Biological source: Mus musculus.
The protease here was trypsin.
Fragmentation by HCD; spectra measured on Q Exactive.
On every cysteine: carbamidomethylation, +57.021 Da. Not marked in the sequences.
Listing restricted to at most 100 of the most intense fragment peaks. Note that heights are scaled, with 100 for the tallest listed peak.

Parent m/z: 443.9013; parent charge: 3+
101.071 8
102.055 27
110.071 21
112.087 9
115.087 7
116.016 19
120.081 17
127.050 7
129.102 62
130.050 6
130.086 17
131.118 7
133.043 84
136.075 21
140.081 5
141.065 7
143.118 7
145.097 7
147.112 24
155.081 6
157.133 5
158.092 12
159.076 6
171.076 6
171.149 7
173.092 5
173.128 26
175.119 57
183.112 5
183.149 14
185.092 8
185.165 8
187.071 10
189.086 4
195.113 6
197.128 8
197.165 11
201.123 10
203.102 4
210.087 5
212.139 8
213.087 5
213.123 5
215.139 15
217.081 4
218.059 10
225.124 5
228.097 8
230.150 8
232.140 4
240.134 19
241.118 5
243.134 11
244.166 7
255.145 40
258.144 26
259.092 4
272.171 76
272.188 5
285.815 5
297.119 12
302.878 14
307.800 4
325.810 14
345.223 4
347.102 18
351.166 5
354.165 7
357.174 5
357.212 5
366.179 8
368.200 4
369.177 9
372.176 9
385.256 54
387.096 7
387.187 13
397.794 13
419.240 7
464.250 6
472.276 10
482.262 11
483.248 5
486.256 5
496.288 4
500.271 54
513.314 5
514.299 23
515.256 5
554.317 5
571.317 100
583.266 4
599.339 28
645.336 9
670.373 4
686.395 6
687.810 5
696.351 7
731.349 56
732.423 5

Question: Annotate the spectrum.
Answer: 175.119: y1 +R; 272.171: y2 +P; 385.256: y3 +L; 514.299: y4 +E; 571.317: y5 +G; 731.349: y6 +C; 366.179: y6^2+; 258.144: b2 +KE; 387.187: b3 +E; 500.271: b4 +L; 599.339: b5 +V; 158.092: y1-17; 255.145: y2-17; 496.288: y4-18; 357.174: y6-18^2+; 240.134: b2-18; 241.118: b2-17; 369.177: b3-18; 185.092: b3-18^2+; 482.262: b4-18; 483.248: b4-17; 230.150: a2; 472.276: a4; 159.076: int GE-28; 187.071: int GE; 215.139: int EL-28; 218.059: int CG; 225.124: int EL-18; 243.134: int EL; 259.092: int EE; 347.102: int CGE; 354.165: int EEL-18; 372.176: int EEL; 102.055: imm(E); 112.087: imm(R-17); 133.043: imm(C(cam))

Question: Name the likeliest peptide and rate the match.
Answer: KEELVCGELPR
Match probability: 0.99

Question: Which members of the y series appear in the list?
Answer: y1, y2, y3, y4, y5 and y6.